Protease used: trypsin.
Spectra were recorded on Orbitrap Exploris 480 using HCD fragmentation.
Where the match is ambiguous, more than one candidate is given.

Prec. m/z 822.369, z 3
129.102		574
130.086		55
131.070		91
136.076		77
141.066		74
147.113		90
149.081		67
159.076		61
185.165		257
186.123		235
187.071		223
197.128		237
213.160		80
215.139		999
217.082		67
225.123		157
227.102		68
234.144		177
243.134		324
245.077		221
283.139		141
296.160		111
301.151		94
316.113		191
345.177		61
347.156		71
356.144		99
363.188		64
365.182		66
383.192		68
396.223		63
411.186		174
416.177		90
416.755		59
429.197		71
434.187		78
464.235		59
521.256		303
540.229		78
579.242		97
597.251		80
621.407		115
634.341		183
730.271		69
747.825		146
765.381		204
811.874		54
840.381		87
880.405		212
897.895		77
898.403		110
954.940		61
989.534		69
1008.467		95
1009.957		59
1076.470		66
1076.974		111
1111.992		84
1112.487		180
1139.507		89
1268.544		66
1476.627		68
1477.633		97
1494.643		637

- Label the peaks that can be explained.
  129.102 is y(1)-18, 130.086 is y(1)-17, 141.066 is int(GT-18), 147.113 is y(1), 159.076 is int(GT), 186.123 is int(GK), 187.071 is int(AD), 215.139 is a(2), 217.082 is int(ES), 225.123 is b(2)-18, 227.102 is int(PE), 234.144 is y(2), 243.134 is b(2), 245.077 is int(DE), 296.160 is b(3)-18, 301.151 is int(DGK), 316.113 is int(ADE), 345.177 is y(3)-18, 356.144 is int(PEE), 363.188 is y(3), 383.192 is y(7)^2, 411.186 is b(4)-18, 429.197 is b(4), 464.235 is y(4), 521.256 is y(5), 540.229 is b(5)-18, 634.341 is y(6), 730.271 is int(PEEMQD), 747.825 is y(13)^2, 765.381 is y(7), 811.874 is y(14)^2, 840.381 is y(15)^2, 880.405 is y(8), 897.895 is y(16)^2, 898.403 is y(16)^2 iso1, 1008.467 is y(9), 1009.957 is y(18)-18^2, 1076.470 is y(19)^2, 1076.974 is y(19)^2 iso1, 1111.992 is y(20)^2, 1112.487 is y(20)^2 iso1, 1139.507 is y(10), 1268.544 is y(11), 1476.627 is y(13)-18, 1477.633 is y(13)-18 iso1, 1494.643 is y(13)

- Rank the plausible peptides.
  ELADELDGKPEEMQDMLGTESK
Confidence: secure

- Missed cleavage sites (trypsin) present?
  No, none.

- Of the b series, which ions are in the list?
  b2 and b4.

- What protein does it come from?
  Sas10 C-terminal domain-containing protein (Mp_4g18120, A0AAF6BB54), residues 420 to 441; the same sequence is also encoded elsewhere (other genes: 1).

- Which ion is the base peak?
  The peak at m/z 215.139 is assigned to a(2), which represents the first 2 residues (EL), charge 1+, minus CO.